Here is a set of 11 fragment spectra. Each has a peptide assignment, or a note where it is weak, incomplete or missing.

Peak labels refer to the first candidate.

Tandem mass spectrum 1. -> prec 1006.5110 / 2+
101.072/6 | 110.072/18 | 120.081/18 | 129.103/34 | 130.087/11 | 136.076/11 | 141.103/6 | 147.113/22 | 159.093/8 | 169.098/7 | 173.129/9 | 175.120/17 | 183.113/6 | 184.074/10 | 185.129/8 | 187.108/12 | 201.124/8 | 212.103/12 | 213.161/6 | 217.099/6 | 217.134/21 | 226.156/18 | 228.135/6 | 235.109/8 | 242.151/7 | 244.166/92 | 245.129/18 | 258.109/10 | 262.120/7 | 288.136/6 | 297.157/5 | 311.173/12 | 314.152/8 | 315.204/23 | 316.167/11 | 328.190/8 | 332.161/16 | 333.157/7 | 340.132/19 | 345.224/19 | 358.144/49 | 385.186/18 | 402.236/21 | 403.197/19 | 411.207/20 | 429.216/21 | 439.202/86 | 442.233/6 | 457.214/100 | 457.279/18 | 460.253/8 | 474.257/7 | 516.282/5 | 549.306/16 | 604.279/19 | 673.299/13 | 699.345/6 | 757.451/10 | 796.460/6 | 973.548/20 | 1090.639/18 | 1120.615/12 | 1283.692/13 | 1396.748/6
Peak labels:
y1+	175.120
y3+	345.224
y4+	460.253
y7+	757.451
y10+	1090.639
b3+	228.135
b4-H2O+	297.157
H immonium	110.072
Candidate sequences:
1) GGLSEDETMPVHALIDIGR with an M+2 precursor, probability 0.75

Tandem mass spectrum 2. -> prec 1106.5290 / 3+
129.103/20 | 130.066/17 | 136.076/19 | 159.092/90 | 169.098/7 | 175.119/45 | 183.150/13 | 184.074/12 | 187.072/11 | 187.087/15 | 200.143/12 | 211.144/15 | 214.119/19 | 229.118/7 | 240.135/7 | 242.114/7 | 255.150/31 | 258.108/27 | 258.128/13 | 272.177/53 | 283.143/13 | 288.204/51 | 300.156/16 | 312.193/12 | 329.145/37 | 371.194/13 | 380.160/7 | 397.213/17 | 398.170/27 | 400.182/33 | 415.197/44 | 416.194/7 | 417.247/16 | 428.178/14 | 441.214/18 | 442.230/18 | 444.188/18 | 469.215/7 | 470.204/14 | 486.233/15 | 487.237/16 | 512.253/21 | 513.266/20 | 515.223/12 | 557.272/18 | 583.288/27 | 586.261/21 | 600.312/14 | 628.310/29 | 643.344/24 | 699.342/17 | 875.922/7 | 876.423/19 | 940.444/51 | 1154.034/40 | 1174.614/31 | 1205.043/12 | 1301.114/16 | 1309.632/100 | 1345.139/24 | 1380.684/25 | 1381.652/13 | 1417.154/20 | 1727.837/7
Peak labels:
y1+	175.119
y2+	288.204
y3+	417.247
y5+	643.344
y9+	1174.614
y14++	875.922
y15++	940.444
y20++	1154.034
y23++	1309.632
y24++	1345.139
y25++	1380.684
b3+	415.197
b4+	486.233
b5+	557.272
b6+	628.310
b7+	699.342
y23-NH3++	1301.114
a2+	272.177
a6+	600.312
internal-AP	169.098
internal-PL-CO	183.150
internal-DA	187.072
internal-PL	211.144
internal-AAA	214.119
internal-LD	229.118
internal-AAP	240.135
internal-PGS	242.114
internal-QE	258.108
internal-LDA	300.156
internal-PLT	312.193
internal-DAAA	329.145
internal-LDAA	371.194
internal-PGSAD	428.178
W immonium	159.092
y14++ M+1	876.423
Candidate sequences:
1) WLDAAAAPLTPGSADEGQEFDFERVPEEIR with an M+1 precursor, probability 0.90
Calculated monoisotopic mass: 3315.5684 Da

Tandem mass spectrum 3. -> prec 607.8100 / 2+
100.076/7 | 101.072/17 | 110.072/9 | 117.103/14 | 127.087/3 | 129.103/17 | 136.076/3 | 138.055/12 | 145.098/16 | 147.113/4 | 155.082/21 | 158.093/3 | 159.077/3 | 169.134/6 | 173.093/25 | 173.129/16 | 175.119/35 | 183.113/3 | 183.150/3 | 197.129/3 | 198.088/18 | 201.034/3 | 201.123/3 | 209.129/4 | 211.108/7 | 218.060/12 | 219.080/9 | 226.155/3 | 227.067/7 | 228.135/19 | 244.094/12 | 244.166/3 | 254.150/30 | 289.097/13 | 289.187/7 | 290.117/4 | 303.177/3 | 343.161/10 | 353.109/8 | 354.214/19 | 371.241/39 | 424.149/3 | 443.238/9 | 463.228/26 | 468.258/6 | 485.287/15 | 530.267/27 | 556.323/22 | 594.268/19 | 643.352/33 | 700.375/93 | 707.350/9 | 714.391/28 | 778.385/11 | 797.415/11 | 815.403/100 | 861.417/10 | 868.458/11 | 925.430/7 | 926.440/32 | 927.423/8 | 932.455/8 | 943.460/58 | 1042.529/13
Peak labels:
y1+	175.119
y3+	371.241
y4+	485.287
y5+	556.323
y6+	643.352
y7+	700.375
y8+	815.403
y9+	943.460
y10+	1042.529
b2+	173.093
y1-NH3+	158.093
y3-NH3+	354.214
y4-NH3+	468.258
y9-NH3+	926.440
y9-H2O++	463.228
b2-H2O+	155.082
b3-H2O+	254.150
a2+	145.098
a3+	244.166
internal-SA	159.077
internal-PV-CO	169.134
internal-TV-CO	173.129
internal-TV-H2O	183.113
internal-PV	197.129
internal-TV	201.123
internal-VQ	228.135
internal-QD	244.094
internal-VQD	343.161
Q immonium	101.072
Candidate sequences:
1) ATVQDGSANPVR, probability 0.99
Calculated monoisotopic mass: 1213.6051 Da; Termini: one end was not made by the enzyme

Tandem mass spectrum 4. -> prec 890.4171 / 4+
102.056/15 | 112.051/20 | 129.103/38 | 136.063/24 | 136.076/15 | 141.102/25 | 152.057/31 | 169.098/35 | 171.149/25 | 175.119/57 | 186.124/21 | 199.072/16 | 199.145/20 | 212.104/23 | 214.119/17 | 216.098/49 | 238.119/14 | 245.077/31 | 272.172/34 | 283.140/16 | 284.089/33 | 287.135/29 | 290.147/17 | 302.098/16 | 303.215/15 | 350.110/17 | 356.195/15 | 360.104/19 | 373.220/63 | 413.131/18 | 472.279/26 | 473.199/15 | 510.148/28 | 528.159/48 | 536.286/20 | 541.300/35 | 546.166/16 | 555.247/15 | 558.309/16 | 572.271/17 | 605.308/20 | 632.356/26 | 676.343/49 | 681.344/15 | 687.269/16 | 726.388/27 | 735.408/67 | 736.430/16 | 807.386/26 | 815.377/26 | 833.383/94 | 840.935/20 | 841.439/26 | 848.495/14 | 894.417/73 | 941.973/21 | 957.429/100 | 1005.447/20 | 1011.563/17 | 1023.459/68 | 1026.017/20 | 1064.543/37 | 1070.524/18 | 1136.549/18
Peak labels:
y1+	175.119
y2+	303.215
y9+	1064.543
y17++	941.973
y19++	1026.017
b2+	216.098
b3+	287.135
b2-NH3+	199.072
b14-H3PO4+	1136.549
E immonium	102.056
Y immonium	136.076
Candidate sequences:
1) SQAAAASGASS[+79.9663]PAPNASPAPASSAYNKPYTGDVEKR with an M+2 precursor, probability 0.35
2) SQAAAASGASSPAPNAS[+79.9663]PAPASSAYNKPYTGDVEKR with an M+2 precursor, probability 0.30
3) SQAAAAS[+79.9663]GASSPAPNASPAPASSAYNKPYTGDVEKR with an M+2 precursor, probability 0.15
4) SQAAAASGAS[+79.9663]SPAPNASPAPASSAYNKPYTGDVEKR with an M+2 precursor, probability 0.10
The peaks do not settle the modification site.

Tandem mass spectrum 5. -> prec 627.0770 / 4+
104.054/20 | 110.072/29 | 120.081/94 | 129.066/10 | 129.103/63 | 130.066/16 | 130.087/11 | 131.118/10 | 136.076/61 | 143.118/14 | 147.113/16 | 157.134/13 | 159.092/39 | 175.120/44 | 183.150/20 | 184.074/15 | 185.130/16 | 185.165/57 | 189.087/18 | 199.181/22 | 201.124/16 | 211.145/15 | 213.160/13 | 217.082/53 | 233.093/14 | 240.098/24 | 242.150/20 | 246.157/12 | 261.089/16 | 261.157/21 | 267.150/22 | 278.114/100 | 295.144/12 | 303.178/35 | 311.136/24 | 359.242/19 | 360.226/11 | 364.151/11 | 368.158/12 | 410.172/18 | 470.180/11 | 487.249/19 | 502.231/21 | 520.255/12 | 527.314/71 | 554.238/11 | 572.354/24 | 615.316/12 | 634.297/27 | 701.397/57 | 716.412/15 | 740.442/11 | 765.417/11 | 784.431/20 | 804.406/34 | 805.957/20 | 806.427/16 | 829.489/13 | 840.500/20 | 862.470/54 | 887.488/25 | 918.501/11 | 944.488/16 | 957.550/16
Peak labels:
y1+	147.113
y3+	261.157
y4+	360.226
y5+	520.255
y6+	634.297
y8+	804.406
y1-H2O+	129.103
y1-NH3+	130.087
M immonium	104.054
W immonium	159.092
Candidate sequences:
1) LKDEWTNGGKDPLMLGLNC[+57.0215]VGGK with an M+3 precursor, probability 0.65
2) LKDEWTN[+0.9840]GGKDPLMLGLNC[+57.0215]VGGK with an M+2 precursor, probability 0.25
A deamidated peptide is hard to tell from a heavier isotope of the unmodified one.

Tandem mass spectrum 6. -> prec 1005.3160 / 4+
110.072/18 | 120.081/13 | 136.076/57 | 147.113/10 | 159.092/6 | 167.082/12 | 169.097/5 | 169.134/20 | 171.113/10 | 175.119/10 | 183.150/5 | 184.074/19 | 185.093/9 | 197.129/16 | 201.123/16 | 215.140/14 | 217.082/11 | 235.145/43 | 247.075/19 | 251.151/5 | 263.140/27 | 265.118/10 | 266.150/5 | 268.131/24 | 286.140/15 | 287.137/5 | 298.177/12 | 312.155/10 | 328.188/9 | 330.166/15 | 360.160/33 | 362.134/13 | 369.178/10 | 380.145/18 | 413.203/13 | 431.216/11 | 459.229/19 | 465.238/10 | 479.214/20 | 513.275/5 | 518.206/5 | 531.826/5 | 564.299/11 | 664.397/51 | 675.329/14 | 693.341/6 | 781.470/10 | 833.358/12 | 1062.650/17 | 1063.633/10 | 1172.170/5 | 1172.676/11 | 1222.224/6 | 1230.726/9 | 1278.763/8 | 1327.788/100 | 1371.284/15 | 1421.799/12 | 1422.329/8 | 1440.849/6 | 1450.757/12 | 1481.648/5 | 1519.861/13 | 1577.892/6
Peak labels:
y1+	175.119
y7+	781.470
y10+	1062.650
y10++	531.826
y12+	1230.726
y13+	1327.788
y13++	664.397
b2+	263.140
b4+	479.214
b6+	693.341
b6-H2O+	675.329
a2+	235.145
internal-PS-H2O	167.082
internal-PA	169.097
internal-PV-CO	169.134
internal-GL	171.113
internal-PS	185.093
internal-PV	197.129
internal-VT	201.123
internal-IT	215.140
internal-TD	217.082
internal-HL	251.151
internal-YT	265.118
internal-PPA	266.150
internal-TPS-H2O	268.131
internal-TPS	286.140
internal-TGQ	287.137
internal-TPV	298.177
internal-TDI-H2O	312.155
internal-TDI	330.166
internal-YTD-H2O	362.134
internal-YTD	380.145
internal-TDIT	431.216
H immonium	110.072
Y immonium	136.076
Candidate sequences:
1) VYTDITPSTPVTGQLVTTLLSHLHLPPAPLAGLVHSLR with an M+3 precursor, probability 0.60
2) VYTDITPSTPVTGQ[+0.9840]LVTTLLSHLHLPPAPLAGLVHSLR with an M+2 precursor, probability 0.30
A deamidated peptide is hard to tell from a heavier isotope of the unmodified one.

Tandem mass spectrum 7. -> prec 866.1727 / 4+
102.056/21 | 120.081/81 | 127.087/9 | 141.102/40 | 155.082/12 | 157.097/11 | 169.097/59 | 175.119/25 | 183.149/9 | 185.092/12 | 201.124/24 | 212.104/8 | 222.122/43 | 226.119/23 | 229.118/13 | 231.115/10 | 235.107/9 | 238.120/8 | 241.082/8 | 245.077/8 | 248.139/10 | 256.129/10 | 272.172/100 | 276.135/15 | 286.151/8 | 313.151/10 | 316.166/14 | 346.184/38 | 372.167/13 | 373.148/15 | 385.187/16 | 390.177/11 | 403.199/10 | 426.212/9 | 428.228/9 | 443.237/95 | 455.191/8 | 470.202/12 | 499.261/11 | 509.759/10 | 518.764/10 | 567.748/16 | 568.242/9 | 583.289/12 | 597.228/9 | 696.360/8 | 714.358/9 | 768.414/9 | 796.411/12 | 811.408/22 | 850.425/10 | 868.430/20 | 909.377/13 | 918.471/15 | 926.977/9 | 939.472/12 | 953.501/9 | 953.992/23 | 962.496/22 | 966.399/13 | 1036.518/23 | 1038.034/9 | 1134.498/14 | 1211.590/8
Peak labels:
y1+	175.119
y2+	272.172
y5+	597.228
y8+	909.377
y8++	455.191
y9+	966.399
y11+	1134.498
y11++	567.748
b2+	276.135
b3+	390.177
b10+++	428.228
b16++	926.977
b17++	962.496
y5-H3PO4+	499.261
y7-H3PO4+	714.358
y8-H3PO4+	811.408
y9-H3PO4+	868.430
y10-H3PO4+	939.472
y11-H3PO4+	1036.518
y11-H3PO4++	518.764
b3-H2O+	372.167
b3-NH3+	373.148
b4-NH3+	470.202
b5-NH3+	583.289
b6-NH3+	696.360
b14-NH3++	796.411
b16-NH3++	918.471
b17-H2O++	953.501
b17-NH3++	953.992
b19-NH3++	1038.034
a2+	248.139
internal-PG-CO	127.087
internal-AP-CO	141.102
internal-PG	155.082
internal-SP-CO	157.097
internal-AP	169.097
internal-SP	185.092
internal-NP	212.104
internal-PGA	226.119
internal-FS	235.107
internal-SPA-H2O	238.120
internal-SPA	256.129
internal-PSQ	313.151
internal-PFA	316.166
internal-PAFS	403.199
E immonium	102.056
F immonium	120.081
Candidate sequences:
1) QFNPLIHEFRPGATPFAPAFSPAGPSQASS[+79.9663]PR with an M+2 precursor, probability 0.80
2) QFNPLIHEFRPGATPFAPAFSPAGPSQAS[+79.9663]SPR with an M+2 precursor, probability 0.10
The peaks do not settle the modification site.

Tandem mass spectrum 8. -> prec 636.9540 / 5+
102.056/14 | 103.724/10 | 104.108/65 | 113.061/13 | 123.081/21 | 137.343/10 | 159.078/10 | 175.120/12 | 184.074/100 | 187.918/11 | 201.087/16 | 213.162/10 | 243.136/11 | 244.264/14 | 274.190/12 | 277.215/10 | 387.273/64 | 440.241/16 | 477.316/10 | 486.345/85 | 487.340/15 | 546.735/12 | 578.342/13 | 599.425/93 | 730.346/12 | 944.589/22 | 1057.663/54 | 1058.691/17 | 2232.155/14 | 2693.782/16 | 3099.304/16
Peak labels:
y1+	175.120
y2+	274.190
y3+	387.273
y4+	486.345
y5+	599.425
y8+	944.589
y9+	1057.663
internal-TG	159.078
internal-AE	201.087
internal-VL	213.162
E immonium	102.056
Candidate sequences:
1) TN[+0.9840]GGITVAEVTGSNVVSVAEHVLMTILVLVR with an M+1 precursor, probability 0.45
2) TNGGITVAEVTGSNVVSVAEHVLMTILVLVR with an M+2 precursor, probability 0.05
3) TNGGITVAEVTGSN[+0.9840]VVSVAEHVLMTILVLVR with an M+1 precursor, probability 0.05
A deamidated peptide is hard to tell from a heavier isotope of the unmodified one.

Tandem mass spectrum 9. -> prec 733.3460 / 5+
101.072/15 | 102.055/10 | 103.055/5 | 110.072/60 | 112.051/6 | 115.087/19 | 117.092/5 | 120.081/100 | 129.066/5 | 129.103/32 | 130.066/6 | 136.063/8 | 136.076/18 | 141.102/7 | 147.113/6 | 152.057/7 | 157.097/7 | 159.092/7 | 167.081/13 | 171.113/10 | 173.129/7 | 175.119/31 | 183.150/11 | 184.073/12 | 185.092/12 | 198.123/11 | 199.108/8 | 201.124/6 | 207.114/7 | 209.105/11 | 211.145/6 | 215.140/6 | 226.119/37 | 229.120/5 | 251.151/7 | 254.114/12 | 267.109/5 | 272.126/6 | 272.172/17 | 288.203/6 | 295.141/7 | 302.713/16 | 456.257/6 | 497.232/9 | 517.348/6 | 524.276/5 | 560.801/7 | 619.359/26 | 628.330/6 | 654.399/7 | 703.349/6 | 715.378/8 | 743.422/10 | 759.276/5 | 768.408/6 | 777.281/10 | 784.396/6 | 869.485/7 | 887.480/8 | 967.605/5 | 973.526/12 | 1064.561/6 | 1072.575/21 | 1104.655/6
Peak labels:
y1+	175.119
y4+	517.348
y5+	654.399
y8+	967.605
y9+	1104.655
y12++	743.422
y15++	887.480
y17++	973.526
y19++	1072.575
y19+++	715.378
b9-H2O+	777.281
Q immonium	101.072
H immonium	110.072
F immonium	120.081
Candidate sequences:
1) GNSM[+15.9949]SSGSAFPSS[+79.9663]PQPTTASNSPFHHTLVHTIKR with an M+1 precursor, probability 0.30
2) GNSM[+15.9949]S[+79.9663]SGSAFPSSPQPTTASNSPFHHTLVHTIKR with an M+1 precursor, probability 0.15
3) GNS[+79.9663]M[+15.9949]SSGSAFPSSPQPTTASNSPFHHTLVHTIKR with an M+1 precursor, probability 0.10
4) GNSM[+15.9949]SSGSAFPS[+79.9663]SPQPTTASNSPFHHTLVHTIKR with an M+1 precursor, probability 0.10
The peaks do not settle the modification site.

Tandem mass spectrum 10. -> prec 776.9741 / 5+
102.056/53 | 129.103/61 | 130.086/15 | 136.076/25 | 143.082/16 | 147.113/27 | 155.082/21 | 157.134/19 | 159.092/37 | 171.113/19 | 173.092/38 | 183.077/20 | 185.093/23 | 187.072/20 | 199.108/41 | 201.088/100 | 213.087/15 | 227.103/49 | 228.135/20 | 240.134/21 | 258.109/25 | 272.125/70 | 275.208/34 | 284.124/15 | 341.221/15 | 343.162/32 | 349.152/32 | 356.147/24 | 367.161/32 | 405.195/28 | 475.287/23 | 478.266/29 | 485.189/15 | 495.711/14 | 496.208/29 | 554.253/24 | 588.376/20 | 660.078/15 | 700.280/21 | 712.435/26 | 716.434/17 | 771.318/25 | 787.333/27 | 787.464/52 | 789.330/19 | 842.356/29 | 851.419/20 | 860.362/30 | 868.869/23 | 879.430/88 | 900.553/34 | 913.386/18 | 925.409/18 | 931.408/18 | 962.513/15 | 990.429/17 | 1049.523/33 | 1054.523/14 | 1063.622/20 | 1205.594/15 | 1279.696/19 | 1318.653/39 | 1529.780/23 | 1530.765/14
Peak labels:
y1+	147.113
y2+	275.208
y4+	475.287
y5+	588.376
y6+	716.434
y7+	787.464
y8+	900.553
y9+	1063.622
y11+	1279.696
y13+	1529.780
y20++	1205.594
y22++	1318.653
y22+++	879.430
b2+	201.088
b8+	789.330
b9+	860.362
b10+	931.408
y1-H2O+	129.103
y1-NH3+	130.086
b2-H2O+	183.077
b3-H2O+	284.124
b7-H2O+	700.280
b8-H2O+	771.318
b9-H2O+	842.356
b10-H2O+	913.386
a1+	102.056
a2+	173.092
internal-AA	143.082
internal-EG	187.072
internal-PE-CO	199.108
internal-PE	227.103
internal-GEA	258.109
internal-EAA	272.125
internal-EAAA	343.162
internal-PEE	356.147
internal-PEEE	485.189
Y immonium	136.076
Candidate sequences:
1) EATTEGEAAAEAIPEEEEEKHVSYSEYLAQLAEKK with an M+1 precursor, probability 0.90
Calculated monoisotopic mass: 3878.8222 Da

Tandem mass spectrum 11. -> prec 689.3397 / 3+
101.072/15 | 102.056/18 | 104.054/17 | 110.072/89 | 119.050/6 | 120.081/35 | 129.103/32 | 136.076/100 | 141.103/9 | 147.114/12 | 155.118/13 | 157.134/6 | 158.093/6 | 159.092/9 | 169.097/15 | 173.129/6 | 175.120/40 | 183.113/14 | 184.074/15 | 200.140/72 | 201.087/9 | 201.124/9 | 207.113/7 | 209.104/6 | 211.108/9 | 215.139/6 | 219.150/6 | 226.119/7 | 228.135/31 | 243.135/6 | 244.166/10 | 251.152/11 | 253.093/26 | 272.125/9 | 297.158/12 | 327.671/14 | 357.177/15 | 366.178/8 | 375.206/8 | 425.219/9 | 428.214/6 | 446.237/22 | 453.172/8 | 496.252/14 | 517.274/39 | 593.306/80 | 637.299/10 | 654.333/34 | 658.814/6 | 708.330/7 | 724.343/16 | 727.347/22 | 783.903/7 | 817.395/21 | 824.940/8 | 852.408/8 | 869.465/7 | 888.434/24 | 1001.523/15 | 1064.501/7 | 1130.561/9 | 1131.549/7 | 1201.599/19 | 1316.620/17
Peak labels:
y1+	175.120
y4+	446.237
y5+	517.274
y6+	654.333
y6++	327.671
y7+	817.395
y8+	888.434
y9+	1001.523
y10+	1130.561
y11+	1201.599
y12+	1316.620
y12++	658.814
y13++	727.347
b2+	228.135
b3+	357.177
b4+	428.214
b10+	1064.501
y1-NH3+	158.093
y6-NH3+	637.299
b2-NH3+	211.108
a2+	200.140
internal-EA	201.087
internal-HA	209.104
internal-LE-CO	215.139
internal-LE	243.135
internal-LH	251.152
internal-HD	253.093
internal-EAA	272.125
internal-LHD	366.178
internal-HDAE	453.172
E immonium	102.056
H immonium	110.072
Y immonium	136.076
Candidate sequences:
1) NLEAALHDAELAYHAAAER with an M+1 precursor, probability 0.99
Calculated monoisotopic mass: 2064.0025 Da

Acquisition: The sample was taken from Neurospora crassa. Protease for the digest: trypsin. MS used: Q Exactive.